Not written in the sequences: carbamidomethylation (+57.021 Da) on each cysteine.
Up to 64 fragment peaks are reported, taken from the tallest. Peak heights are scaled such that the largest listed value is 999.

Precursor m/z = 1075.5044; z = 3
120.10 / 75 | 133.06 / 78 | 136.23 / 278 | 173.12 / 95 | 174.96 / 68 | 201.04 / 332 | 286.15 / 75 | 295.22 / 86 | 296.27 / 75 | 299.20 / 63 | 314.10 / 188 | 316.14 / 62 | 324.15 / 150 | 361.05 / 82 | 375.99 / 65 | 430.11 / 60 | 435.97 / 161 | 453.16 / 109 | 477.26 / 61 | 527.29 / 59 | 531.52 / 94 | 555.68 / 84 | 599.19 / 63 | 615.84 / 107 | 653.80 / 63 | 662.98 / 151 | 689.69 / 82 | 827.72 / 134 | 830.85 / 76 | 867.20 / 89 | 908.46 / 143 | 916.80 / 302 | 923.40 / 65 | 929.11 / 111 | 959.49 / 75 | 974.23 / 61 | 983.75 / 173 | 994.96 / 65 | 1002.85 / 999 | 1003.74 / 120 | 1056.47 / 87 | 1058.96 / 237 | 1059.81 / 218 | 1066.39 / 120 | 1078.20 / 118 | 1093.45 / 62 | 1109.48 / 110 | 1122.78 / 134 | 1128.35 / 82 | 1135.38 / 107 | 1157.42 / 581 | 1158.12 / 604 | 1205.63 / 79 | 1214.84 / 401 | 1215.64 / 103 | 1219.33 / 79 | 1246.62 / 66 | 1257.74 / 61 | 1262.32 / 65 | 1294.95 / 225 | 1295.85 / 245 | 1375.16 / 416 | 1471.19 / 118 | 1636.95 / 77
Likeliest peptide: EALYCCDPVIGDTYSGVYVRPGIADFMR (99%)
Modified residues: only the fixed ones
Formula: C142H214N36O44S3
Calculated monoisotopic mass: 3223.4777 Da
Error: +4.2 ppm
Explained intensity: 45%
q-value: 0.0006
Identified fragments:
120.10 / 75 = immonium F | 133.06 / 78 = ? | 136.23 / 278 = immonium Y | 173.12 / 95 = a2 | 174.96 / 68 = y1 | 201.04 / 332 = b2 | 286.15 / 75 = a3 | 295.22 / 86 = ? | 296.27 / 75 = ? | 299.20 / 63 = ? | 314.10 / 188 = b3 | 316.14 / 62 = ? | 324.15 / 150 = ? | 361.05 / 82 = ? | 375.99 / 65 = ? | 430.11 / 60 = ? | 435.97 / 161 = ? | 453.16 / 109 = y3 | 477.26 / 61 = b4 | 527.29 / 59 = ? | 531.52 / 94 = ? | 555.68 / 84 = ? | 599.19 / 63 = ? | 615.84 / 107 = ? | 653.80 / 63 = ? | 662.98 / 151 = y11++ or y18-H2O+++ | 689.69 / 82 = ? | 827.72 / 134 = ? | 830.85 / 76 = ? | 867.20 / 89 = ? | 908.46 / 143 = ? | 916.80 / 302 = y16++ or y24+++ | 923.40 / 65 = ? | 929.11 / 111 = ? | 959.49 / 75 = ? | 974.23 / 61 = y17++ | 983.75 / 173 = ? | 994.96 / 65 = ? | 1002.85 / 999 = y18++ | 1003.74 / 120 = ? | 1056.47 / 87 = ? | 1058.96 / 237 = y19++ | 1059.81 / 218 = ? | 1066.39 / 120 = ? | 1078.20 / 118 = ? | 1093.45 / 62 = ? | 1109.48 / 110 = ? | 1122.78 / 134 = ? | 1128.35 / 82 = ? | 1135.38 / 107 = ? | 1157.42 / 581 = y21++ | 1158.12 / 604 = ? | 1205.63 / 79 = y22-H2O++ | 1214.84 / 401 = y22++ | 1215.64 / 103 = ? | 1219.33 / 79 = ? | 1246.62 / 66 = ? | 1257.74 / 61 = ? | 1262.32 / 65 = ? | 1294.95 / 225 = y23++ | 1295.85 / 245 = ? | 1375.16 / 416 = ? | 1471.19 / 118 = ? | 1636.95 / 77 = ?

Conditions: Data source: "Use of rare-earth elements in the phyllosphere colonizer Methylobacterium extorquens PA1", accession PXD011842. Species of origin: Methylorubrum extorquens PA1. Protein digestion was performed with trypsin. The instrument was Orbitrap Fusion, and the fragmentation method was HCD. Expect fragment mass errors of up to 0.5 m/z.